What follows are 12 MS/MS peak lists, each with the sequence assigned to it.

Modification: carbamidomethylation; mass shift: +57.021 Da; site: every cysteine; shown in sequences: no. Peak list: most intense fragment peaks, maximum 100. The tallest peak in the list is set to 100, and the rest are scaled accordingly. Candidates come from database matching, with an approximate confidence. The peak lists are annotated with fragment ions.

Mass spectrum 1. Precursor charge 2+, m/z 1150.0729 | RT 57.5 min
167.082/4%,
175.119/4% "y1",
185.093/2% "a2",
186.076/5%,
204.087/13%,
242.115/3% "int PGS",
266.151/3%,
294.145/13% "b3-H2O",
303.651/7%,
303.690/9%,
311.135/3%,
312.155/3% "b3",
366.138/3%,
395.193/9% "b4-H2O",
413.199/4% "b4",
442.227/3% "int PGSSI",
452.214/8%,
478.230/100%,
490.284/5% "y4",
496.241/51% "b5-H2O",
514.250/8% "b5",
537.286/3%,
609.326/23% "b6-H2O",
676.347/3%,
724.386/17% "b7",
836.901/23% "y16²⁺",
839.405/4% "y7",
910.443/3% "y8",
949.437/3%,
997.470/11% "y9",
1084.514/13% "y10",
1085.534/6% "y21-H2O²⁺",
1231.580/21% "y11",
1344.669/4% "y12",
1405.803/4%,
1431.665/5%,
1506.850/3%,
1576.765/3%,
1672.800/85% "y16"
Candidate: [Gln->pyro-Glu]-QTVTTLPGSSIFSSADSFAMIR
How sure: 99%
Monoisotopic mass: 2298.1202 Da
Error: +4.8 ppm
Explained intensity: 64%
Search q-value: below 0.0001

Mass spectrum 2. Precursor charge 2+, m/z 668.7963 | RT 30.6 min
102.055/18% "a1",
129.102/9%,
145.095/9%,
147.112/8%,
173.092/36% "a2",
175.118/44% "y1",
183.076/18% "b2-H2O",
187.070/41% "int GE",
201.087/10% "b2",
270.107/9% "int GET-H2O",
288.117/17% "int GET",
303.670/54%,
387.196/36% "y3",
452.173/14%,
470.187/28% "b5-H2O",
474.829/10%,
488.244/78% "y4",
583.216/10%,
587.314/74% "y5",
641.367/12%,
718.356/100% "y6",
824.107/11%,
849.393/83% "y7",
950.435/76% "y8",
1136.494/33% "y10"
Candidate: EAGETMMVTPDR
How sure: 99%
Monoisotopic mass: 1335.5799 Da
Error: -1.4 ppm
Explained intensity: 84%
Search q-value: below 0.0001

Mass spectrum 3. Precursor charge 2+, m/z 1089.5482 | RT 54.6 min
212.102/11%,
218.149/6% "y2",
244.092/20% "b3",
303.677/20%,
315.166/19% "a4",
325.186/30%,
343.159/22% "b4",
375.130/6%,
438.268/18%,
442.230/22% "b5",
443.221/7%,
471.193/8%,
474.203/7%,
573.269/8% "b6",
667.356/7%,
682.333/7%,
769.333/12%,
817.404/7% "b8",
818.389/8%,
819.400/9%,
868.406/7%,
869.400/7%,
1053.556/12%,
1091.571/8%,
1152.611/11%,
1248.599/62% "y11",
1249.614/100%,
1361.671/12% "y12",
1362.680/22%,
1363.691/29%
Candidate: GADVVMMLLPDEQIADVYAK
How sure: 90%
Monoisotopic mass: 2177.0748 Da
Error: +3.2 ppm
Explained intensity: 34%
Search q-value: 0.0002

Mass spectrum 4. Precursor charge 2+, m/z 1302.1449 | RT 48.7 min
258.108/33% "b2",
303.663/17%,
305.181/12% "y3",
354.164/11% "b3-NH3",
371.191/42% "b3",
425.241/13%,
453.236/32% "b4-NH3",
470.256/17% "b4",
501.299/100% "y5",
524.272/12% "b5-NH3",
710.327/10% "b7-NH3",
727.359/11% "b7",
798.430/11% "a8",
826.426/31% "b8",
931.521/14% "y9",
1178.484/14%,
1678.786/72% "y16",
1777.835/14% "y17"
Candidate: QELVAEGVVPEEYGGDSPFVPVSAK
How sure: 90%
Monoisotopic mass: 2602.2803 Da
Error: -1.9 ppm
Explained intensity: 91%
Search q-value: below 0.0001

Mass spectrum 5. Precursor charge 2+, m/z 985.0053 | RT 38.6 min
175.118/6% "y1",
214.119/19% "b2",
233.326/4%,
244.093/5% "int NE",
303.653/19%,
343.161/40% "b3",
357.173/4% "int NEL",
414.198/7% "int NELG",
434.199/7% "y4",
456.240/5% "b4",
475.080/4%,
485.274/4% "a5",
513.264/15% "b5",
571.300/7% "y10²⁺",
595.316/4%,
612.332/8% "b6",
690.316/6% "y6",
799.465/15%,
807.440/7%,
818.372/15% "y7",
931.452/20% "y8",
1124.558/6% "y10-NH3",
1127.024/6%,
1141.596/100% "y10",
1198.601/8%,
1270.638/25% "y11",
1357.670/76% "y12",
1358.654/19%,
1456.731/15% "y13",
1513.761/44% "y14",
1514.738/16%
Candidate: VNELGVSEPILQQQGSDR
How sure: 99%
Monoisotopic mass: 1967.9912 Da
Error: +2.4 ppm
Explained intensity: 81%
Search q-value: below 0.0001

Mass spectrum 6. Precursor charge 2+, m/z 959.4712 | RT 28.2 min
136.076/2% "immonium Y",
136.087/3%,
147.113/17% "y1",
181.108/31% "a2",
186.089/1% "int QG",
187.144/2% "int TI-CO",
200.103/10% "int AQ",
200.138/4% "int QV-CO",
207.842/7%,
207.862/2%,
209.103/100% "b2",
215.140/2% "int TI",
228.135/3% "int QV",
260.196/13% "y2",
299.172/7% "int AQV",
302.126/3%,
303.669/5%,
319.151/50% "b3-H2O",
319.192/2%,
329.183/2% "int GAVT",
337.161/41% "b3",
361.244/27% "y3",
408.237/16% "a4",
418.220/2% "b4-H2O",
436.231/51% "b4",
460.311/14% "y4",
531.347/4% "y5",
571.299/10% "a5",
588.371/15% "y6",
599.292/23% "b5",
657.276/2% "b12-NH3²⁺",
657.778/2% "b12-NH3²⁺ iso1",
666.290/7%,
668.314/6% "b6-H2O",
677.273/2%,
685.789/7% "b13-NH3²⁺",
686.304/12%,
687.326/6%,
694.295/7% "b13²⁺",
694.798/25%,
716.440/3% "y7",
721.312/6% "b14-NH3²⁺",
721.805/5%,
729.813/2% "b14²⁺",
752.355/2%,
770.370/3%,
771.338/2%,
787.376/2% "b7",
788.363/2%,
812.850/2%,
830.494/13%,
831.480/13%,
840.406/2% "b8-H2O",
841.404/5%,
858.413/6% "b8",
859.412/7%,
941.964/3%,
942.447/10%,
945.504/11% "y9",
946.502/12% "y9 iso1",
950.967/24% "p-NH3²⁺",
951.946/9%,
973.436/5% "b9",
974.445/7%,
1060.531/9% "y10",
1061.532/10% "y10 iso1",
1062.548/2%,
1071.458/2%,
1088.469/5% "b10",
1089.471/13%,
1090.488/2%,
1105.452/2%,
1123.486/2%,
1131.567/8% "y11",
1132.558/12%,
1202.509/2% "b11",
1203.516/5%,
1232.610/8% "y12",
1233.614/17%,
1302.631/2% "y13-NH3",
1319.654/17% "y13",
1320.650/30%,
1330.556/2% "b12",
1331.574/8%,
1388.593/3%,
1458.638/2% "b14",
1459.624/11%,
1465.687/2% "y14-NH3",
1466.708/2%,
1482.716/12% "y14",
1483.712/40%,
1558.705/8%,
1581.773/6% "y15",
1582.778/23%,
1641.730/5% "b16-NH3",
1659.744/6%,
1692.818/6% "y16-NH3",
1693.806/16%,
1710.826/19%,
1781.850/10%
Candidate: HAQVYSTADDNQGAVTIK
How sure: 99%
Monoisotopic mass: 1916.9228 Da
Error: +2.6 ppm
Explained intensity: 62%
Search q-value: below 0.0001

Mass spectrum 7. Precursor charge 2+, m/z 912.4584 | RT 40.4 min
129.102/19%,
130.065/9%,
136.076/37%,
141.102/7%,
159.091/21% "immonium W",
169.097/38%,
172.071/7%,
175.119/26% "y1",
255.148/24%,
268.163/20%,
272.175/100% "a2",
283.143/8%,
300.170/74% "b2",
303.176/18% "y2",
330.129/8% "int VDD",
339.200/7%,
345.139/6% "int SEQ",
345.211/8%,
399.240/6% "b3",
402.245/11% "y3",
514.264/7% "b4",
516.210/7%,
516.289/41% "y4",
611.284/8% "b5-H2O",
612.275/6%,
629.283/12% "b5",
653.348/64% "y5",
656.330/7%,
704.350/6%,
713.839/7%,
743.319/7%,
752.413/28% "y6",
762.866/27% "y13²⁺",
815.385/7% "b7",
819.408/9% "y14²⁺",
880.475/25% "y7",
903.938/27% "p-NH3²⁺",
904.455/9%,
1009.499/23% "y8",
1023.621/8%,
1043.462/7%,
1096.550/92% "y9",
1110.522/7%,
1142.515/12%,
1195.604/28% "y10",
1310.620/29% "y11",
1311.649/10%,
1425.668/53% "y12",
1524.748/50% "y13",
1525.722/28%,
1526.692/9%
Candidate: WLVDDVSEQVHNVQR
How sure: 99%
Monoisotopic mass: 1822.8962 Da
Error: +3.3 ppm
Explained intensity: 72%
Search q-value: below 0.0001

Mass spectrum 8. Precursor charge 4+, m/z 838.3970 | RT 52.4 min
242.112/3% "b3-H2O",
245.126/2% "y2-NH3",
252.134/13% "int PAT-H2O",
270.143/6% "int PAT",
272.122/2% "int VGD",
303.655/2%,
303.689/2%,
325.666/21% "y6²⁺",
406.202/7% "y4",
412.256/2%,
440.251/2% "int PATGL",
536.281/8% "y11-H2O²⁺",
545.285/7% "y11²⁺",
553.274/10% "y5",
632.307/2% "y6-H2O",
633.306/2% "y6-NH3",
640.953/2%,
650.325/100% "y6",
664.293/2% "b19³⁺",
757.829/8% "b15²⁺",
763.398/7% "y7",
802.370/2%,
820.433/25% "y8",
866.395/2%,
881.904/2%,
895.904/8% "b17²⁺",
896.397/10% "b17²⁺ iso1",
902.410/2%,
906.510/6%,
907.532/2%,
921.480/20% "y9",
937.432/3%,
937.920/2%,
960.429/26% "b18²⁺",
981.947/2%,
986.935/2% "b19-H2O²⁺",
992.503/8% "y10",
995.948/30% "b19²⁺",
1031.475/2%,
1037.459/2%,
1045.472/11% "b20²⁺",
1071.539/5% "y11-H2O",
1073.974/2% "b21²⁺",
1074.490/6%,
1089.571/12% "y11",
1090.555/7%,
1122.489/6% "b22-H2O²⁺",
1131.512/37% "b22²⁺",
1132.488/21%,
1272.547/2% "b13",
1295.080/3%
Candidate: STAEGETGHAHGHLEYLEAVGDPATGLPFGSSR
How sure: 90%
Monoisotopic mass: 3349.5600 Da
Error: -0.3 ppm
Explained intensity: 85%
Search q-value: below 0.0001

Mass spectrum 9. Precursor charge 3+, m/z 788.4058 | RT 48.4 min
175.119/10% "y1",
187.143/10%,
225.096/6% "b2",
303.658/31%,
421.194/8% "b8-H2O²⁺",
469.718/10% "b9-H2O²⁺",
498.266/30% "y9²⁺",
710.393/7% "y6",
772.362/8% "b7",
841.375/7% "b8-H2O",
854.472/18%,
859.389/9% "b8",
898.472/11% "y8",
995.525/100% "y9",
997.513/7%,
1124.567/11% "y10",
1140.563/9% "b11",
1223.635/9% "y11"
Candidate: SHDFLTASPLAVEPSTGEVHLR
How sure: 90%
Monoisotopic mass: 2362.1917 Da
Error: +1.6 ppm
Explained intensity: 78%
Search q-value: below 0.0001

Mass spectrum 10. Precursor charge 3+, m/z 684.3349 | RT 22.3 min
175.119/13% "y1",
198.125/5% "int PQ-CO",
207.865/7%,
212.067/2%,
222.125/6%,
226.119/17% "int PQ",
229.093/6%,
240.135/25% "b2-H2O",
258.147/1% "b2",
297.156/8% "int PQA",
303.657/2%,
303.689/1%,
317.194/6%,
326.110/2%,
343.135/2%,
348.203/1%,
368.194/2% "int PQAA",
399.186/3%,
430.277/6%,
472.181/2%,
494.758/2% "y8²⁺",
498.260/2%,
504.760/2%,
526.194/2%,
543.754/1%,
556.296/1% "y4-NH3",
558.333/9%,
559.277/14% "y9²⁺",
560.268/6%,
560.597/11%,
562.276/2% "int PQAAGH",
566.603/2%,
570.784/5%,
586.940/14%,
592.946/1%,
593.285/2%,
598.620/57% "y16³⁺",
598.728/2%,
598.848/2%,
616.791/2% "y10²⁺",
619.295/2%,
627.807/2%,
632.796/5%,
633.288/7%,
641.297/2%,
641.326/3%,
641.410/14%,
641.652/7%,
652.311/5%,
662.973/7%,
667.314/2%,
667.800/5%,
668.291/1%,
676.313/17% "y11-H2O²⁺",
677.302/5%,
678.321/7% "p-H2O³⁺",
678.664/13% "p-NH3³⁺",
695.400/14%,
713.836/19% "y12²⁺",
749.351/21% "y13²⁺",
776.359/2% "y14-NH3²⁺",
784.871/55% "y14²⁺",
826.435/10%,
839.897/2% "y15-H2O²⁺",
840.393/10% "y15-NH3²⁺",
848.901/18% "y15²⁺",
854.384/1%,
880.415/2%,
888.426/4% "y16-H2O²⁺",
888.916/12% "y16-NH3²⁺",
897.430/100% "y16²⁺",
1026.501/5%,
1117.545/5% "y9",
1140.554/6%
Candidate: EKPQAAGHDEASWAQNRR
How sure: 99%
Monoisotopic mass: 2049.9729 Da
Error: +4.9 ppm
Explained intensity: 67%
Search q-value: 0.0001

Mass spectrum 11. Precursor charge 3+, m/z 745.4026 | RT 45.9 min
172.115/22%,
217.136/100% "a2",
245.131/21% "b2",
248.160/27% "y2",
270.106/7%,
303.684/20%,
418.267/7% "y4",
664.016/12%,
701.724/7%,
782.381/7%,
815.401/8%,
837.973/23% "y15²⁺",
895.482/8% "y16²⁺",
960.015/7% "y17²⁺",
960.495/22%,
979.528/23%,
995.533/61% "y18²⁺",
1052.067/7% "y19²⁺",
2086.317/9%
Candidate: MIAEDKRPASYDNVLLGITK
How sure: 90%
Monoisotopic mass: 2233.1777 Da
Error: +3.7 ppm
Explained intensity: 66%
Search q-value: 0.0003

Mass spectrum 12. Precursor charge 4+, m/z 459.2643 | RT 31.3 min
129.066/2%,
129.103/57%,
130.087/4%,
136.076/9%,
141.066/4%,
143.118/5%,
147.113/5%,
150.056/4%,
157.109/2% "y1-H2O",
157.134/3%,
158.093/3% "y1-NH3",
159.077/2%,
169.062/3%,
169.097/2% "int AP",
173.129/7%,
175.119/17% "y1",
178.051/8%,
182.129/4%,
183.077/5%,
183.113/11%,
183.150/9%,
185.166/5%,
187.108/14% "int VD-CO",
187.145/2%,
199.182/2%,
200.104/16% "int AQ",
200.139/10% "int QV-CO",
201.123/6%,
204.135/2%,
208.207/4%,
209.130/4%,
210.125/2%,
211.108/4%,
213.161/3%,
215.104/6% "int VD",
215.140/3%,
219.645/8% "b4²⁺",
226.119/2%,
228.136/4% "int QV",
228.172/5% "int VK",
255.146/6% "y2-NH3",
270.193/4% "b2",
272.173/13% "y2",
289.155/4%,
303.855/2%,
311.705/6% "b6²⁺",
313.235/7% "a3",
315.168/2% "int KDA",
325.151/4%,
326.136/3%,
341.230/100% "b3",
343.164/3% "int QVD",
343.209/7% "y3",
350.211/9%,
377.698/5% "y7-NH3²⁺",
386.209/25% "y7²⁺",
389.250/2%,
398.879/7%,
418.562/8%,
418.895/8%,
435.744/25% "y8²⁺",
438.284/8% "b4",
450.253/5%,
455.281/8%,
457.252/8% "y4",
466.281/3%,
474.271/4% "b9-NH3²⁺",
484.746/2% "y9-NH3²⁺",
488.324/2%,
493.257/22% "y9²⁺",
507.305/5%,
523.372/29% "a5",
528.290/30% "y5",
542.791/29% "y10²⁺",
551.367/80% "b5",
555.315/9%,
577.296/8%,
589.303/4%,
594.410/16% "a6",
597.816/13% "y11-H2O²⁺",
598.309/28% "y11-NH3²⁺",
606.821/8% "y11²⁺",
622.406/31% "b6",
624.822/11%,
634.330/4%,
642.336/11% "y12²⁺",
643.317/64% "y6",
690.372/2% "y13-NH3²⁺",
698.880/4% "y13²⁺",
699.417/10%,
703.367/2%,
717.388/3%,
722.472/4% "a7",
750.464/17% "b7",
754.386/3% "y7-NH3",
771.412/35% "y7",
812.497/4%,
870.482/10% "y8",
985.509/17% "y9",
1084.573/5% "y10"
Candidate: RIAPLAQVDVKDANAPR
How sure: 99%
Monoisotopic mass: 1833.0221 Da
Error: +3.3 ppm
Explained intensity: 72%
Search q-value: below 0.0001

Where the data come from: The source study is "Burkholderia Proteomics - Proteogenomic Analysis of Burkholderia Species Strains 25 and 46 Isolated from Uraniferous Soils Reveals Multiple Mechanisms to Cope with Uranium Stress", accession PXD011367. The sample is from Burkholderia sp. H5.7(2011). Experimental condition: strain: SRS-46; genome: SAMN08567954; material: cells; treatment: uranyl nitrate; dose: 1000 µM uranium; time: 1 day; medium: 4 M medium with 0.04% yeast extract. The digest was prepared with trypsin. Instrument for these spectra: Q Exactive.